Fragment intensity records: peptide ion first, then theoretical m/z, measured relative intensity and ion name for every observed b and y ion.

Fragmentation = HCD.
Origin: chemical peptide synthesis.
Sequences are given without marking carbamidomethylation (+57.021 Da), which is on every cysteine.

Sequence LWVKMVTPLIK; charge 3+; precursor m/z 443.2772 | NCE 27
147.1128, 19 "y1"
187.1441, 14 "y3(2+)"
235.6705, 29 "y4(2+)"
260.1969, 25 "y2"
264.1707, 1 "b4(2+)"
286.1943, 6 "y5(2+)"
300.1707, 51 "b2"
329.6909, 3 "b5(2+)"
373.2809, 10 "y3"
379.2251, 2 "b6(2+)"
399.2391, 8 "b3"
401.2488, 2 "y7(2+)"
429.7489, 3 "b7(2+)"
465.2963, 55 "y8(2+)"
470.3337, 100 "y4"
478.2753, 3 "b8(2+)"
514.8304, 57 "y9(2+)"
534.8174, 1 "b9(2+)"
571.3813, 34 "y5"
607.8701, 90 "y10(2+)"
658.3745, 10 "b5"
670.4498, 20 "y6"
757.4429, 13 "b6"
801.4903, 71 "y7"
858.4906, 4 "b7"
929.5853, 24 "y8"
955.5434, 4 "b8"
1028.6537, 2 "y9"
1068.6274, 4 "b9"

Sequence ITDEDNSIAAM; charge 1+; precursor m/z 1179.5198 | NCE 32
215.1390, 43 "b2"
330.1660, 34 "b3"
459.2086, 46 "b4"
574.2355, 96 "b5"
688.2784, 42 "b6"
775.3104, 100 "b7"

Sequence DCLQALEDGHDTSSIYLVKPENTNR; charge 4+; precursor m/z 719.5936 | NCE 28
175.1190, 2 "y1"
276.0649, 93 "b2"
365.6776, 4 "y6(2+)"
389.1489, 20 "b3"
429.7250, 9 "y7(2+)"
479.2592, 3 "y8(2+)"
504.2525, 3 "y4"
517.2075, 7 "b4"
535.8013, 2 "y9(2+)"
570.2429, 2 "b10(2+)"
588.2446, 10 "b5"
617.3329, 7 "y10(2+)"
625.3183, 3 "y16(3+)"
633.2951, 2 "y5"
644.3254, 8 "y17(3+)"
682.6677, 10 "y18(3+)"
701.3287, 3 "b6"
717.3910, 3 "y12(2+)"
725.6819, 18 "y19(3+)"
730.3478, 51 "y6"
760.9070, 2 "y13(2+)"
763.3766, 46 "y20(3+)"
787.0557, 100 "y21(3+)"
811.4308, 6 "y14(2+)"
829.7419, 67 "y22(3+)"
858.4428, 18 "y7"
867.4365, 87 "y23(3+)"
868.9443, 8 "y15(2+)"
937.4738, 3 "y16(2+)"
957.5112, 8 "y8"
965.9845, 6 "y17(2+)"
1023.4980, 7 "y18(2+)"
1070.5953, 3 "y9"
1088.0193, 6 "y19(2+)"
1144.5613, 4 "y20(2+)"
1180.0798, 4 "y21(2+)"
1233.6586, 2 "y10"

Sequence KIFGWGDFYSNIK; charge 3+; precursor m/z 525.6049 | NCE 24
147.1128, 6 "y1"
231.1396, 1 "y4(2+)"
242.1863, 8 "b2"
260.1969, 4 "y2"
312.6712, 13 "y5(2+)"
316.6814, 5 "b5(2+)"
345.1921, 1 "b6(2+)"
374.2398, 6 "y3"
386.2054, 25 "y6(2+)"
389.2547, 11 "b3"
402.7056, 3 "b7(2+)"
443.7189, 2 "y7(2+)"
446.2762, 6 "b4"
461.2718, 81 "y4"
472.2296, 1 "y8(2+)"
476.2398, 2 "b8(2+)"
565.2693, 5 "y9(2+)"
593.7800, 1 "y10(2+)"
624.3351, 100 "y5"
632.3555, 18 "b5"
667.3142, 4 "y11(2+)"
689.3770, 12 "b6"
771.4036, 32 "y6"
804.4039, 65 "b7"
886.4305, 11 "y7"
943.4520, 13 "y8"
951.4723, 21 "b8"
1186.5527, 1 "y10"

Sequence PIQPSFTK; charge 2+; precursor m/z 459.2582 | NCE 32
147.1128, 22 "y1"
211.1441, 47 "b2"
248.1605, 25 "y2"
339.2027, 32 "b3"
395.2289, 14 "y3"
482.2609, 18 "y4"
523.2875, 3 "b5"
579.3137, 100 "y5"
670.3559, 3 "b6"
707.3723, 12 "y6"
820.4564, 19 "y7"

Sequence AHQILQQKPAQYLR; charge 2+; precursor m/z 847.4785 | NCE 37
175.1190, 15 "y1"
209.1033, 100 "b2"
288.2030, 4 "y2"
337.1619, 98 "b3"
450.2459, 29 "b4"
563.3300, 9 "b5"
579.3250, 2 "y4"
622.8591, 2 "y10(2+)"
650.3621, 3 "y5"
691.3886, 4 "b6"
747.4148, 57 "y6"
811.9599, 3 "y13(2+)"
819.4471, 2 "b7"
875.5098, 23 "y7"
1003.5684, 26 "y8"
1131.6270, 32 "y9"
1244.7109, 40 "y10"
1357.7950, 23 "y11"
1485.8536, 12 "y12"

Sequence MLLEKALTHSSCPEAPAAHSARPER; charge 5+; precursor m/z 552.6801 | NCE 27
175.1190, 2 "y1"
245.1318, 5 "b2"
284.8193, 1 "y7(3+)"
308.4984, 1 "y8(3+)"
358.2159, 1 "b3"
364.5284, 50 "y10(3+)"
388.2074, 4 "y11(3+)"
401.2143, 1 "y3"
426.7254, 4 "y7(2+)"
457.8968, 3 "b12(3+)"
462.2439, 8 "y8(2+)"
463.5725, 4 "y13(3+)"
487.2585, 1 "b4"
490.2477, 1 "b13(3+)"
497.7625, 11 "y9(2+)"
516.9160, 1 "y14(3+)"
519.2943, 1 "b9(2+)"
533.2620, 4 "b14(3+)"
546.2889, 100 "y10(2+)"
556.9410, 2 "b15(3+)"
562.8102, 1 "b10(2+)"
581.8074, 20 "y11(2+)"
606.3263, 1 "b11(2+)"
615.3535, 1 "b5"
646.3287, 2 "y12(2+)"
654.3063, 1 "y18(3+)"
686.3416, 28 "b12(2+)"
694.8551, 4 "y13(2+)"
715.6800, 1 "y20(3+)"
734.8680, 1 "b13(2+)"
758.3783, 1 "y21(3+)"
799.3893, 14 "b14(2+)"
801.3925, 1 "y22(3+)"
834.9078, 6 "b15(2+)"
1371.6759, 1 "b12"